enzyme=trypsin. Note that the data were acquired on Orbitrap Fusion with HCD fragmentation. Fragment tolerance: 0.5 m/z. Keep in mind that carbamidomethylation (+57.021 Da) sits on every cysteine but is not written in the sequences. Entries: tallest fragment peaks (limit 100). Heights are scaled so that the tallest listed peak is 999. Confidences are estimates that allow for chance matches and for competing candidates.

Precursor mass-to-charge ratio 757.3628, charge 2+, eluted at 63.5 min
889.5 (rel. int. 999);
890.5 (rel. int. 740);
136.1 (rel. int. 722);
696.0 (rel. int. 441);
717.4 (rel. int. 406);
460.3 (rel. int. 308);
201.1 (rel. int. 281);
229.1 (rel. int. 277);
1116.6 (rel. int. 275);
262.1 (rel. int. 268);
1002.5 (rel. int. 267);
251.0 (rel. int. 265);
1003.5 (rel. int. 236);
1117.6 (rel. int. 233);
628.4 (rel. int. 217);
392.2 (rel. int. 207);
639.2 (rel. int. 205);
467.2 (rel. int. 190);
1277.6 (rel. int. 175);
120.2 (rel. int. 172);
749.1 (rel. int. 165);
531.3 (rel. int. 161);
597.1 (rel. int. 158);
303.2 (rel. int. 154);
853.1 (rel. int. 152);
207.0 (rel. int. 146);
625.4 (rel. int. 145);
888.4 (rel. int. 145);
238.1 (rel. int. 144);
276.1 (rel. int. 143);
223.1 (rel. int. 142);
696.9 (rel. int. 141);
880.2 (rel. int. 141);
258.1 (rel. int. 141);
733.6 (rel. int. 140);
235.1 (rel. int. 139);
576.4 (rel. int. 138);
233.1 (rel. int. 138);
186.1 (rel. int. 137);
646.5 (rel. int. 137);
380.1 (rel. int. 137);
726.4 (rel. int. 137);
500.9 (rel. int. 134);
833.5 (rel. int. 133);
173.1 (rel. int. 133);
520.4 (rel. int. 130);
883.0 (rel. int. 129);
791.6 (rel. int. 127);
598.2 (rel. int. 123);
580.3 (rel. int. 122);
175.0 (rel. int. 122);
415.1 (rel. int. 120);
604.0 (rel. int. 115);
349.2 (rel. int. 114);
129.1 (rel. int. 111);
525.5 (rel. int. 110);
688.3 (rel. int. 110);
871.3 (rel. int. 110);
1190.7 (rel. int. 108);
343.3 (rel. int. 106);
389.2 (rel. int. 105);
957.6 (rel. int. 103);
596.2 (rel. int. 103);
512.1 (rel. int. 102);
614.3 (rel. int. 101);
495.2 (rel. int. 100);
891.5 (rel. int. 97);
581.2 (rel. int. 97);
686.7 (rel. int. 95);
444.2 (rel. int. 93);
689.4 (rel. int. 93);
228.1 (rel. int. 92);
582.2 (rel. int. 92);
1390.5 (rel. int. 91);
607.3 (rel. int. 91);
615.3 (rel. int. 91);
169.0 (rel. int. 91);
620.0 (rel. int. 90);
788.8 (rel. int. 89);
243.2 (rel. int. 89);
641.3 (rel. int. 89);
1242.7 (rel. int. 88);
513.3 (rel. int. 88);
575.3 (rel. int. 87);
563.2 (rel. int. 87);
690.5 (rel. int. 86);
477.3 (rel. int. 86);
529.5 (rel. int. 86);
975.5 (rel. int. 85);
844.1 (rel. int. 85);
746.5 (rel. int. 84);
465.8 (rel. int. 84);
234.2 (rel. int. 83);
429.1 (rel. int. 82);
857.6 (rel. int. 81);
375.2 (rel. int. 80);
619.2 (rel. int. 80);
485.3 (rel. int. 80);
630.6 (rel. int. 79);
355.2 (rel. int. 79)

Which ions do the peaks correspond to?
120.2 [Imm-F], 129.1 [y1-H2O], 223.1 [a2], 233.1 [b2-H2O], 251.0 [b2], 276.1 [y2], 380.1 [b3-H2O], 389.2 [y3], 460.3 [y4], 495.2 [b4-NH3], 512.1 [b4], 575.3 [y5], 607.3 [b5-H2O], 625.4 [b5], 717.4 [y7], 726.4 [b6], 889.5 [y9], 1002.5 [y10], 1116.6 [y11], 1117.6 [y11 iso1]

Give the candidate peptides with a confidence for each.
* YSFNLTAAADAIEQ | 99%

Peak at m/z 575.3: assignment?
At m/z 575.3: y5, corresponding to the last 5 residues (DAIEQ), charge 1+.

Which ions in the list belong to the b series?
b2, b4, b5 and b6.

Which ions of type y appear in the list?
y2, y3, y4, y5, y7, y9, y10 and y11.

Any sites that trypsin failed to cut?
None.